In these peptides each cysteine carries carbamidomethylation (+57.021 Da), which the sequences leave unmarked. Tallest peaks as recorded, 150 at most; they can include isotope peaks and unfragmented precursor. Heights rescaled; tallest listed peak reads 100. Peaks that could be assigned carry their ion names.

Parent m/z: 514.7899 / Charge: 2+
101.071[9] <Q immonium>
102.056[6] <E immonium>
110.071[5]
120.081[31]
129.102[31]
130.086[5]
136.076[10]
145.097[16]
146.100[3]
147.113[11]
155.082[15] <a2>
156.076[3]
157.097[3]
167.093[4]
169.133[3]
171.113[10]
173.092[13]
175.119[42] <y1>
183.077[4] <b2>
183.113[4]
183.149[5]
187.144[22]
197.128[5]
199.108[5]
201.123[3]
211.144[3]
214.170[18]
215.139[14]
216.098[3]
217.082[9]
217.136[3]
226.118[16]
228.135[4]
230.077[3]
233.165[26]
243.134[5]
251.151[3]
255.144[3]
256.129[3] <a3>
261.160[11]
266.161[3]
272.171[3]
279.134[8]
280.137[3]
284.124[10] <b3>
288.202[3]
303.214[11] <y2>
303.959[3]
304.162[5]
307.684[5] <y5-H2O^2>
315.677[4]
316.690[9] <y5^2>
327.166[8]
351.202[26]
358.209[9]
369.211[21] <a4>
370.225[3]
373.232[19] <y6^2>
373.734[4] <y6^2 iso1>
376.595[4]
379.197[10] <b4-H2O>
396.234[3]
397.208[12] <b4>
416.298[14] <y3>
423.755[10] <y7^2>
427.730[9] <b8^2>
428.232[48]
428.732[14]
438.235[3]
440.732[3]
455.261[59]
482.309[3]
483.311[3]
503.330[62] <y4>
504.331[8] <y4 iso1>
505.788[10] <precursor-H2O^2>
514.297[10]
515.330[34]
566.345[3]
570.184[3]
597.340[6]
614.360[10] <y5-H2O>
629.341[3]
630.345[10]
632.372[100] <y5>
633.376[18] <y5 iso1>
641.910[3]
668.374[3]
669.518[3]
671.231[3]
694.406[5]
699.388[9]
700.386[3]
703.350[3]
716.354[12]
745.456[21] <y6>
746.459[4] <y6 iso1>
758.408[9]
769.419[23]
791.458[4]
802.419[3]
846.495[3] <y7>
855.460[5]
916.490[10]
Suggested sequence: (-17.03)-QATIESLKR
Match probability: 99%
PTMs: cyclisation to pyroglutamate on the N-terminus
Theoretical neutral mass: 1027.5662 Da
Explained intensity: 39%
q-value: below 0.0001
From protein: Transcription elongation factor A N-terminal and central domain-containing protein 2 (Tceanc2, Q8R2M0)
Location: 26-34
Taxon: Mus musculus
Precursor neutral mass: 1027.565 Da

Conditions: Sample organism: Mus musculus. Protein cleavage by trypsin. The peptides were measured on Q Exactive HF.